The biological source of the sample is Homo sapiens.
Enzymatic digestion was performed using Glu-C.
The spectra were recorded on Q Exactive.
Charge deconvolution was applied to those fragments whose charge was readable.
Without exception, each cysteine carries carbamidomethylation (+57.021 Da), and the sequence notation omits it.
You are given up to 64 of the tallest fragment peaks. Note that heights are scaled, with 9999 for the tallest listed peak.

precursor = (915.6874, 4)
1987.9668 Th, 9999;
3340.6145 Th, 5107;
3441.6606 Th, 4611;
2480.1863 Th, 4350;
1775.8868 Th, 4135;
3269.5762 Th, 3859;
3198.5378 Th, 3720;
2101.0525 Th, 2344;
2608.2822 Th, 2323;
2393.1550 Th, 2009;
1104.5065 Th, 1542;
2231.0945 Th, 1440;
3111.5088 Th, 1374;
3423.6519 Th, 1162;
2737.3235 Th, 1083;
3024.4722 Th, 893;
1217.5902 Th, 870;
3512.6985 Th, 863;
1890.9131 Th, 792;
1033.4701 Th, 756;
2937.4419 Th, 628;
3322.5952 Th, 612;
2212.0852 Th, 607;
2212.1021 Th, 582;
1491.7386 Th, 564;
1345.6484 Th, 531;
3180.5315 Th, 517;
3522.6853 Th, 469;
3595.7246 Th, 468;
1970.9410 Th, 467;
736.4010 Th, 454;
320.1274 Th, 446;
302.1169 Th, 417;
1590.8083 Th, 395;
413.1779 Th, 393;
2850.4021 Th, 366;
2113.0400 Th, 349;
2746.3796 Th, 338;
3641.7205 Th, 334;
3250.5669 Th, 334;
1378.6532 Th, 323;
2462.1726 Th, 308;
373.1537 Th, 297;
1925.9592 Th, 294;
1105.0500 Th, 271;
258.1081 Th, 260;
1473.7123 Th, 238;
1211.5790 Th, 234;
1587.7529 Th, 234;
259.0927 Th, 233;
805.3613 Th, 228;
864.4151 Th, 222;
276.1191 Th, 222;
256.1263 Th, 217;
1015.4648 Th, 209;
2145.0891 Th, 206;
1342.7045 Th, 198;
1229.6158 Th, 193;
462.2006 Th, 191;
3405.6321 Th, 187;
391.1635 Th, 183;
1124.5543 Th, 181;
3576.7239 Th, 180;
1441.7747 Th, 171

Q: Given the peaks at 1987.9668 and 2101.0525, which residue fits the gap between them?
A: The two peaks differ by 113.0857; this matches leucine or isoleucine (L/I), residue mass 113.0841.

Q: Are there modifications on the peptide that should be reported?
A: Yes: oxidation on M1.

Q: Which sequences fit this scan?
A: M(ox)ATAASSSSLEKSYELPDGQVITIGNERFRCPE, almost certain

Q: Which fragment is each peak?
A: [(1987.9668, "y(17)"), (3340.6145, "y(30)"), (3441.6606, "y(31)"), (2480.1863, "y(21)"), (1775.8868, "y(15)"), (3269.5762, "y(29)"), (3198.5378, "y(28)"), (2101.0525, "y(18)"), (2608.2822, "y(22)"), (2393.1550, "y(20)"), (3111.5088, "y(27)"), (3423.6519, "y(31)-H2O"), (2737.3235, "y(23)"), (3024.4722, "y(26)"), (3512.6985, "b(32)"), (1890.9131, "y(16)"), (2937.4419, "y(25)"), (3322.5952, "y(30)-H2O"), (2212.0852, "y(19)-H2O"), (1491.7386, "y(12)"), (3180.5315, "y(28)-H2O"), (1970.9410, "y(17)-NH3"), (320.1274, "b(3)"), (302.1169, "b(3)-H2O"), (1590.8083, "y(13)"), (2850.4021, "y(24)"), (1378.6532, "y(11)"), (2462.1726, "y(21)-H2O"), (373.1537, "b(4)-H2O"), (864.4151, "y(6)"), (462.2006, "b(5)"), (391.1635, "b(4)")]

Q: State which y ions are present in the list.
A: y6, y11, y12, y13, y15, y16, y17, y18, y20, y21, y22, y23, y24, y25, y26, y27, y28, y29, y30 and y31.

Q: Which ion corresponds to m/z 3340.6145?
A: m/z 3340.6145, ion y(30), the last 30 residues (AASSSSLEKSYELPDGQVITIGNERFRCPE), charge 1+.

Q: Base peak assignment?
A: Ion y(17) is the peak at m/z 1987.9668: the last 17 residues (PDGQVITIGNERFRCPE), charge 1+.

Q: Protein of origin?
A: Actin, cytoplasmic 2 (ACTG1, P63261), residues 227 to 259; number of other genes with the same peptide: 6.